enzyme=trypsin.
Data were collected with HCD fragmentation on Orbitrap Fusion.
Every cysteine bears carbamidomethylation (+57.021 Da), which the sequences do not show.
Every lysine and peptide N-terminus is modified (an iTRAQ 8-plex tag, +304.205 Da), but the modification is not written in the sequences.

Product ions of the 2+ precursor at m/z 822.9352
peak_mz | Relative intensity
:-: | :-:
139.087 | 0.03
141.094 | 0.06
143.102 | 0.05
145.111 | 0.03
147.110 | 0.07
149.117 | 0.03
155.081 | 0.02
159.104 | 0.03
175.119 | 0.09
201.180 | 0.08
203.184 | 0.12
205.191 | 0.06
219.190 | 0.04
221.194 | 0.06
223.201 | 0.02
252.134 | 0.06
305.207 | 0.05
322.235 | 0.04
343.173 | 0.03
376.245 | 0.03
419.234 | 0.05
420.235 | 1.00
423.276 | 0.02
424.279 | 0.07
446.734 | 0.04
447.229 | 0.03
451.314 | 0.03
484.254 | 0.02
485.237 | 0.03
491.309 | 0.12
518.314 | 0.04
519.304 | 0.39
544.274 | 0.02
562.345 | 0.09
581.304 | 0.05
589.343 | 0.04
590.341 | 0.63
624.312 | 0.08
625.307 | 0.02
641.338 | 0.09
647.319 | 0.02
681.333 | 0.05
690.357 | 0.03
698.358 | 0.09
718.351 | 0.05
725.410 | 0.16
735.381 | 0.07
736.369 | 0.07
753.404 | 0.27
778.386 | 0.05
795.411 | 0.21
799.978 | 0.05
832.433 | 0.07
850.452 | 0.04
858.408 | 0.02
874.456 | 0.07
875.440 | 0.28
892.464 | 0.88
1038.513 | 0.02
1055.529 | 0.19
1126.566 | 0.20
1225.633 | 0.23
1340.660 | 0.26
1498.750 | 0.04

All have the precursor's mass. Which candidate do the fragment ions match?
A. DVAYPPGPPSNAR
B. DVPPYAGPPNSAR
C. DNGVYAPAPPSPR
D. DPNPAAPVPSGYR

A; DVAYPPGPPSNAR.

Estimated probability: 0.99
Annotation:
b1: 420.235
y9: 892.464
b3: 590.341
b2: 519.304
y9-NH3: 875.440
b4: 753.404
y12: 1225.633
y8: 795.411
y11: 1126.566
y10: 1055.529
a4: 725.410
a2: 491.309
y6: 641.338
y1: 175.119
y7: 698.358
a3: 562.345
y6-NH3: 624.312
y9-H2O: 874.456
internal PPG: 252.134
y8-NH3: 778.386
y7-NH3: 681.333
y9^2+: 446.734
b5: 850.452
y3-NH3: 343.173
y4: 447.229
internal PG: 155.081
y10-NH3: 1038.513
y5: 544.274